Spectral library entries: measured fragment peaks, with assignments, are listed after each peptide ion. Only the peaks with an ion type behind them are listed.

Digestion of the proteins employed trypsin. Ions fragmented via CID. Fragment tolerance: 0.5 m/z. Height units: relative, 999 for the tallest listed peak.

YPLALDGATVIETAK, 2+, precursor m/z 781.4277
319.2: 562 = y3
448.3: 474 = y4
561.5: 356 = y5
660.5: 295 = y6
673.6: 643 = b6
761.6: 495 = y7
889.7: 999 = y9
890.5: 377 = y9 iso1
1004.5: 528 = y10
1117.7: 759 = y11
1118.8: 390 = y11 iso1
1188.9: 461 = y12
Reliability: almost certain, 99%

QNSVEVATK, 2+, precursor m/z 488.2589
319.2: 54 = y3
367.2: 22 = y7++
412.1: 41 = b4-NH3
418.3: 48 = y4
479.3: 999 = parent-H2O++
541.3: 28 = b5-NH3
547.3: 129 = y5
640.3: 29 = b6-NH3
646.5: 27 = y6
711.4: 18 = b7-NH3
733.5: 39 = y7
Reliability: almost certain, 99%